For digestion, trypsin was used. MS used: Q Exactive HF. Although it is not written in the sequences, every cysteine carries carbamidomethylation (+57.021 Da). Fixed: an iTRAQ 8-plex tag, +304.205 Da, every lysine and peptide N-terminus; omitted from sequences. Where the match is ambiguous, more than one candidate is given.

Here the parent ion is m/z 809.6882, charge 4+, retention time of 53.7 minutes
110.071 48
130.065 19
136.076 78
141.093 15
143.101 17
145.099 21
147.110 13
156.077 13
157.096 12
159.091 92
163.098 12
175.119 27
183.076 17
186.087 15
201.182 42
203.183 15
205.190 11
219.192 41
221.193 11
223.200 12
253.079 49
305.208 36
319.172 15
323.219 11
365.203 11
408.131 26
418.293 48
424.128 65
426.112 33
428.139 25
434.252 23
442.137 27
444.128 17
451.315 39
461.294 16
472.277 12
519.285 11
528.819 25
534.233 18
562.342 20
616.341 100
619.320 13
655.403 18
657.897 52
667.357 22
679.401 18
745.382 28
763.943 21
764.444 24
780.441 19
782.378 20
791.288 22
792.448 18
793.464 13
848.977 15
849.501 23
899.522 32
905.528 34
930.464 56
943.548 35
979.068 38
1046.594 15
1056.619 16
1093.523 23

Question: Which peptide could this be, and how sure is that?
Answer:
1. EFSTIKPDGLLFWYGQEPTVSGR (0.99)

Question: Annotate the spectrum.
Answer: 136.076 (Imm-Y); 159.091 (Imm-W); 175.119 (y1); 319.172 (y3); 434.252 (b1); 519.285 (y5); 616.341 (y6); 657.897 (b6++); 745.382 (y7); 763.943 (b8++); 764.444 (b8++ 13C); 792.448 (b9++); 905.528 (b11++); 930.464 (y9); 979.068 (b12++); 1093.523 (y10)

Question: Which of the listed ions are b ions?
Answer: b1, b6, b8, b9, b11 and b12.